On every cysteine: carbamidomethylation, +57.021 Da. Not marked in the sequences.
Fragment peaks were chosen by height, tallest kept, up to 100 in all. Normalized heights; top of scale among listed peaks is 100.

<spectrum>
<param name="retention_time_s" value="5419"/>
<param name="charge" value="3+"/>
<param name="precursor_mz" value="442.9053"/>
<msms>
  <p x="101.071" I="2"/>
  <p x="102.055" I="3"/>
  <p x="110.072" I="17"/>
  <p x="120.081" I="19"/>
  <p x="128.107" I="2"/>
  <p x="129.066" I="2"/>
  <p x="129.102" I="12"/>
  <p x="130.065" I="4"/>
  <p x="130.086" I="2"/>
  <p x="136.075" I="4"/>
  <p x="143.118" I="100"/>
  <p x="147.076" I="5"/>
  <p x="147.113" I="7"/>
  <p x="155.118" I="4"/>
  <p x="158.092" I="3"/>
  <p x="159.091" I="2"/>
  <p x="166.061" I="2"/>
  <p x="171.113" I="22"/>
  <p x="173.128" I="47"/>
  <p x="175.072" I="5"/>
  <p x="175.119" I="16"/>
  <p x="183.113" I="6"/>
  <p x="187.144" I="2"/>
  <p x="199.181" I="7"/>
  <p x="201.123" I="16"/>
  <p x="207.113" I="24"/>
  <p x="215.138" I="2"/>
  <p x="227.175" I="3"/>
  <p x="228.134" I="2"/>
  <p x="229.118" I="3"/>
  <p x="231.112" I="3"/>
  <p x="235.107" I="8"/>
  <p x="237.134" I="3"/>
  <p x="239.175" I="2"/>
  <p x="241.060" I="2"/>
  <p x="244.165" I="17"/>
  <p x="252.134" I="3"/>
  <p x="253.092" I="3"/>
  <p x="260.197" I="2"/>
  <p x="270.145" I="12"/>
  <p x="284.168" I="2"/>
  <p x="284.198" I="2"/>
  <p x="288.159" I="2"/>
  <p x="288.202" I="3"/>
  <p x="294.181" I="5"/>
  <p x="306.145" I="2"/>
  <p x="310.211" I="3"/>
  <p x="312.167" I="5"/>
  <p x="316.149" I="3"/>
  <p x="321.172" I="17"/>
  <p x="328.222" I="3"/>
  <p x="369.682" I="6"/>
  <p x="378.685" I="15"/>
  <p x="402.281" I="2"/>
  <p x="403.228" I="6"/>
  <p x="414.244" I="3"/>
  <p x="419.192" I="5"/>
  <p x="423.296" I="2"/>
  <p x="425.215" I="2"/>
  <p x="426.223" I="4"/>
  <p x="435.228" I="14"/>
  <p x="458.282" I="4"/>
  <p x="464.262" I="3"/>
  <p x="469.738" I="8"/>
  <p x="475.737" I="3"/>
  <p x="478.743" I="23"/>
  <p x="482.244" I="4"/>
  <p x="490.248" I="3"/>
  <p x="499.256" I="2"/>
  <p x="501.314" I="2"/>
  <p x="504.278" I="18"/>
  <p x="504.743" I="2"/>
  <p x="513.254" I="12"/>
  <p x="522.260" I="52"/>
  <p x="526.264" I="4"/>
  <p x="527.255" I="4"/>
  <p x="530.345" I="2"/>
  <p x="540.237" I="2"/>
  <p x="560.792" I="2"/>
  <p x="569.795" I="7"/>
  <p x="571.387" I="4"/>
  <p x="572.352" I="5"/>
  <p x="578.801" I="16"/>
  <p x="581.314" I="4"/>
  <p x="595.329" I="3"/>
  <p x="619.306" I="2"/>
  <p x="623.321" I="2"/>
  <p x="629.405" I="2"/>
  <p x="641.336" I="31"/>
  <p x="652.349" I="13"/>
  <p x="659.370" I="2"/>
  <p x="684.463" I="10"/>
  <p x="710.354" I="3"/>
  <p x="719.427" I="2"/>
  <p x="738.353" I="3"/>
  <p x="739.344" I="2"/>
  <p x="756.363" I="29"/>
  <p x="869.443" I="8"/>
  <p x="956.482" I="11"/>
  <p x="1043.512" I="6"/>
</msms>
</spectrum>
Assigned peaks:
- 110.072: H immonium
- 143.118: a2
- 147.076: int(SS-CO)
- 158.092: y1-NH3
- 171.113: b2
- 173.128: int(LS-CO)
- 175.072: int(SS)
- 175.119: y1
- 183.113: int(LS-H2O)
- 199.181: int(LL-CO)
- 201.123: int(LS)
- 227.175: int(LL)
- 229.118: int(LD)
- 253.092: int(DH)
- 284.198: b3
- 288.202: y2
- 312.167: y5-H2O^2+
- 316.149: int(SLD)
- 321.172: y5^2+
- 369.682: y6-H2O^2+
- 378.685: y6^2+
- 403.228: y3
- 426.223: y7-H2O^2+
- 435.228: y7^2+
- 469.738: y8-H2O^2+
- 478.743: y8^2+
- 504.278: y4
- 513.254: y9-H2O^2+
- 522.260: y9^2+
- 569.795: y10-H2O^2+
- 578.801: y10^2+
- 623.321: y5-H2O
- 641.336: y5
- 738.353: y6-H2O
- 739.344: y6-NH3
- 756.363: y6
- 869.443: y7
- 956.482: y8
- 1043.512: y9
Putative peptide: GLLSSLDHTS[Formyl]IR
P(correct): 0.90
Mods: formylation on S10
Formula: C56H95N17O20
Precursor error: +0.1 ppm
Share of listed intensity explained: 68%
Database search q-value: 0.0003
Organism: Mus musculus
Neutral mass: 1325.694 Da
Stretches of unproven order: G1-L2

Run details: Species sampled: Mus musculus. Conditions of this sample: genotype: wild type; material: heart; extract: integral membrane fraction (carbonate-extracted); time: adult. Digestion was done with trypsin.